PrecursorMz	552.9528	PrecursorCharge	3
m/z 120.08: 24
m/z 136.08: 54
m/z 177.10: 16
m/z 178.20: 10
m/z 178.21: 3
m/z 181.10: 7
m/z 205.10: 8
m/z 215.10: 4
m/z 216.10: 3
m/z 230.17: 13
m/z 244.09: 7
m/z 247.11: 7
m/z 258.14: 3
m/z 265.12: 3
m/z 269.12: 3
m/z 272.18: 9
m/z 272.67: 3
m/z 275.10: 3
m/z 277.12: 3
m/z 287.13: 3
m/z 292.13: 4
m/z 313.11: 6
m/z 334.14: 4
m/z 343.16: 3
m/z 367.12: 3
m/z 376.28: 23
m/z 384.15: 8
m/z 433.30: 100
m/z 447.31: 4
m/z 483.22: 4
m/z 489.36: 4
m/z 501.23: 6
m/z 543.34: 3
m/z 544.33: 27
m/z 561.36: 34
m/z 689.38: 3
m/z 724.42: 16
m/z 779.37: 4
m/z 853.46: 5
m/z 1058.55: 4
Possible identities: {"VDQSAVGFEYQGK[TMT6plex]": "firm, 99%"}
PTMs: a TMT 6/10/11-plex tag on K13; Chemical formula: C71[13C]4H114N17[15N]O24; Precursor mass error: +0.5 ppm; Matched intensity: 83%; Bonds covered: 8 of 12; From protein: Src substrate cortactin (Cttn, Q60598); Measured neutral mass: 1655.837 Da; Residues the ladder does not order: V1-D2, S4-A5, V6-F8
Peaks accounted for: {"y1": 376.28, "y2": 433.30, "y3": 561.36, "y4": 724.42, "y5": 853.46, "b2": 215.10, "b3": 343.16, "b5": 501.23, "y3-H2O": 543.34, "y3-NH3": 544.33, "y3-NH3++": 272.67, "b5-H2O": 483.22, "int(GF-CO)": 177.10, "int(GF)": 205.10, "int(QS)": 216.10, "int(DQ)": 244.09, "int(SAV)": 258.14, "int(QSA-H2O)": 269.12, "int(FE)": 277.12, "int(QSA)": 287.13, "int(YQ)": 292.13, "int(GFE)": 334.14, "imm. F": 120.08, "imm. Y": 136.08, "intact tag": 230.17}

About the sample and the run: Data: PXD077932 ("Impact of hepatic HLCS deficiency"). The sample was taken from Mus musculus. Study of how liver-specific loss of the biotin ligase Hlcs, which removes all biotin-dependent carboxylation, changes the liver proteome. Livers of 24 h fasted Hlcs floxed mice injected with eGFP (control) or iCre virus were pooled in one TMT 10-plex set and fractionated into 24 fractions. Experimental condition: run type: fraction series; material: liver; genotype: Hlcs floxed; time: 24 h fasted; tmt mix: eGFP-injected control and iCre-injected Hlcs liver knockout; fraction: 22. Protein digestion was performed with trypsin. Instrument: Orbitrap Fusion Lumos (fragmentation by HCD).